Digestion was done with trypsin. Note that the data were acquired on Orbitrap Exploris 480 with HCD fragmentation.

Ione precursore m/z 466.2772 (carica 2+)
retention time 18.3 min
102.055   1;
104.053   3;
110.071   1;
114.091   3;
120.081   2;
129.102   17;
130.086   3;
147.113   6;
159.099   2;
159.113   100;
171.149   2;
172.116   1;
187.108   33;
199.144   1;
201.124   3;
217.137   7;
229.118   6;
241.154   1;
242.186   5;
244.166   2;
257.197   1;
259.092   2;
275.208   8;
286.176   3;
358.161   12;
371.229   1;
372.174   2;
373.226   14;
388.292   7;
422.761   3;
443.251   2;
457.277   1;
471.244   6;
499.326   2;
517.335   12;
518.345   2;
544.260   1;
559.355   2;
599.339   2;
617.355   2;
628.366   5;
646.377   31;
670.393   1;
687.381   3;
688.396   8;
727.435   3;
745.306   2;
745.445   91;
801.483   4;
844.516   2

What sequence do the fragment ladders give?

From precursor m/z 466.2772 and charge 2+, the neutral mass comes to 930.540 Da.

Series: y; read from: C-terminus; start: water plus a proton (19.018):
y1 147.113: +128.095 = K
y2 275.208: +128.095 = K
y3 388.292: +113.084 = L/I
y4 517.335: +129.043 = E
y5 646.377: +129.042 = E
y6 745.445: +99.068 = V
y7 844.516: +99.071 = V
MH+ minus the last y ion: 87.03 = S

The b-ion series, read from the N-terminus, with a start of 1.007 (one proton):
b2 187.108: +186.101 = a mass that would fit S + V
b3 286.176: +99.068 = V
b5 544.260: +258.084 = tentatively E + E
What is left from the last b ion to MH+ less water: 369.28 = a gap, left open

The peptide that matches is SVVEELKK, with a calculated mass of 930.539 Da. Telling L from I takes more than these masses.

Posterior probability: 99%
Assignments: 102.055 [imm E], 129.102 [y1-H2O], 130.086 [y1-NH3], 147.113 [y1], 159.113 [a2], 171.149 [internal-VV-CO], 187.108 [b2], 199.144 [internal-VV], 201.124 [internal-VE-CO], 229.118 [internal-VE], 242.186 [internal-LK], 257.197 [y2-H2O], 259.092 [internal-EE], 275.208 [y2], 286.176 [b3], 358.161 [internal-VEE], 371.229 [internal-ELK], 372.174 [internal-EEL], 373.226 [y6++], 388.292 [y3], 422.761 [y7++], 471.244 [internal-VEEL], 499.326 [y4-H2O], 517.335 [y4], 544.260 [b5], 628.366 [y5-H2O], 646.377 [y5], 727.435 [y6-H2O], 745.445 [y6], 844.516 [y7]